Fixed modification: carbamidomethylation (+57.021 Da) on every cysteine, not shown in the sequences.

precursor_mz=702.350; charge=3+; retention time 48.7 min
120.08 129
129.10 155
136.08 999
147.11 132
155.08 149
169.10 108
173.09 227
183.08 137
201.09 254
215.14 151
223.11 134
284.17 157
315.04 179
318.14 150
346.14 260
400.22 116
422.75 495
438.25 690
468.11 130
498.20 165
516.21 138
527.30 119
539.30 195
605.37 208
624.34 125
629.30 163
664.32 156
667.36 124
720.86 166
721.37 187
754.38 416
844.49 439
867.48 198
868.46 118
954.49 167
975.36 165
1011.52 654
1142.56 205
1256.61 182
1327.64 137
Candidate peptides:
1. EAYSTLLANMGSLSQTPGHK, 99%
Calculated monoisotopic mass: 2104.0259 Da
Source protein: Ataxin-1 (ATXN1, P54253)
Taxon: Homo sapiens
Annotation:
* 129.10 = y1-H2O
* 136.08 = Y immonium
* 147.11 = y1
* 155.08 = int PG
* 173.09 = a2
* 183.08 = b2-H2O
* 201.09 = b2
* 215.14 = int TL
* 346.14 = b3-H2O
* 438.25 = y4
* 539.30 = y5
* 664.32 = y13++
* 667.36 = y6
* 720.86 = y14++
* 721.37 = y14++ isotope
* 754.38 = y7
* 867.48 = y8
* 954.49 = y9
* 1011.52 = y10
* 1142.56 = y11
* 1256.61 = y12
* 1327.64 = y13

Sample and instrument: The sample under study is from Homo sapiens. The spectra were recorded with HCD fragmentation.